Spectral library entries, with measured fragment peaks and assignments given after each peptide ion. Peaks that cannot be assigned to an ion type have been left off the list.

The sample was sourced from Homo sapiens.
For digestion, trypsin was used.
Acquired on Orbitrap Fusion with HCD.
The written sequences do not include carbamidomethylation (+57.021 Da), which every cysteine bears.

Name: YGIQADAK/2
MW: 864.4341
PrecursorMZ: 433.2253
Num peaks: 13
129.1023 453 y1-H2O
130.0857 185 y1-NH3
136.0758 999 immonium Y
147.1126 323 y1
218.1497 405 y2
315.1294 99 int(QAD)
333.1774 108 y3
404.2118 210 y4
514.2665 165 y5-H2O
515.2617 155 b5-H2O
532.2748 218 y5
645.3566 100 y6
702.3830 337 y7
Estimated probability: 99%

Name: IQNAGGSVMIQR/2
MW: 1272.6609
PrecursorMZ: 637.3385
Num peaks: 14
175.1184 120 y1
225.1223 58 b2-NH3
242.1488 259 b2
356.1940 97 b3
416.2667 79 y3
547.2976 95 y4
571.7913 76 y11-H2O++
646.3659 126 y5
733.3979 87 y6
790.4302 146 y7
847.4467 656 y8
918.4725 279 y9
1015.5122 131 y10-NH3
1032.5321 999 y10
Estimated probability: 99%

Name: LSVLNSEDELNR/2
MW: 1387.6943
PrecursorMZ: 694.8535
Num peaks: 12
173.1281 164 a2
175.1191 94 y1
201.1231 335 b2
282.1832 515 b3-H2O
300.1914 150 b3
531.2871 287 y4
646.3159 242 y5
775.3506 224 y6
862.3885 652 y7
959.4139 294 y8-NH3
976.4374 999 y8
1089.5143 791 y9
Estimated probability: 99%

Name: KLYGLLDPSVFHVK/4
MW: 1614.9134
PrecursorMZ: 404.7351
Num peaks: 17
120.0800 360 immonium F
129.1017 352 y1-H2O
147.1124 243 y1
284.1598 176 int(PSV)
334.1764 273 int(LYG)
383.2380 294 y3
384.2042 547 int(VFH)
407.2341 412 y7++
434.2792 160 a4
462.2711 512 b4
471.2361 522 int(SVFH)
530.3082 607 y4
547.3560 447 a5
568.2886 294 int(PSVFH)
575.3562 999 b5
629.3745 288 y5
716.4087 957 y6
Estimated probability: 99%

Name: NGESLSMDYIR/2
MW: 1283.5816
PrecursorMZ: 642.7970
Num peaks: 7
136.0757 746 immonium Y
172.0716 221 b2
175.1194 675 y1
301.1139 380 b3
784.3683 990 y6
897.4485 361 y7
984.4800 999 y8
Estimated probability: 99%

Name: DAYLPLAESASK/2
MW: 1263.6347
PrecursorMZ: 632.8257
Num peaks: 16
129.1023 226 y1-H2O
130.0856 60 y1-NH3
136.0758 670 immonium Y
147.1120 122 y1
159.0759 54 a2
173.0913 104 int(AE-CO)
187.0705 68 b2
201.0856 58 int(AE)
350.1342 308 b3
392.2109 84 y4
401.7184 99 y8++
411.2219 78 int(PLAE)
592.2950 151 y6
705.3787 64 y7
802.4285 999 y8
915.5117 104 y9
Estimated probability: 99%